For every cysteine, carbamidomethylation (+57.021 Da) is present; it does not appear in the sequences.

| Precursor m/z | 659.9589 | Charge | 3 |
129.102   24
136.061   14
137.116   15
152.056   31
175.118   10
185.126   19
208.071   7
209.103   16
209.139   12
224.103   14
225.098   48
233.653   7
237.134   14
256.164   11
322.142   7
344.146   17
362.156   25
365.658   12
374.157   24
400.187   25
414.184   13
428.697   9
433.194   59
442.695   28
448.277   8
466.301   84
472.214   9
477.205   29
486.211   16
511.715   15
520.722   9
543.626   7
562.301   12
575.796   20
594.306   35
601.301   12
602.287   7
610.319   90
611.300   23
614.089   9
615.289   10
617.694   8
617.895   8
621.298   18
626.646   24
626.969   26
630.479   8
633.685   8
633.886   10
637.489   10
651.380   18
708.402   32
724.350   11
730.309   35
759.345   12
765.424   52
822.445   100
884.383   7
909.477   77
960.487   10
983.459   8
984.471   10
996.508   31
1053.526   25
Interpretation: SHHAPMS[+79.9663]PGSSGGGGQPLAR[+10.0083] (0.99)
Calculated mass: 1976.8552 Da | Protein match: AT-rich interactive domain-containing protein 1A (ARID1A, O14497) | Protein positions: 357-376 | Species: Homo sapiens | Observed mass: 1976.855 Da
Marked peaks: 185.126 y1; 209.103 internal HA; 225.098 b2; 233.653 y4^2; 256.164 y2; 322.142 b6-18^2; 344.146 b3-18; 362.156 b3; 365.658 b7-98^2; 414.184 b8-98^2; 433.194 b4; 442.695 b9-98^2; 466.301 y4; 486.211 b10-98^2; 575.796 y13^2; 651.380 y6; 708.402 y7; 724.350 y16-98^2; 730.309 b7-98; 765.424 y8; 822.445 y9; 884.383 b9-98; 909.477 y10; 996.508 y11; 1053.526 y12

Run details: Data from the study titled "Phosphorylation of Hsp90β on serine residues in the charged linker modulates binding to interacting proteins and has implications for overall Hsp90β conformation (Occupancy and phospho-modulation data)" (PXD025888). The sample is from Homo sapiens. Spectra were acquired on Orbitrap Fusion.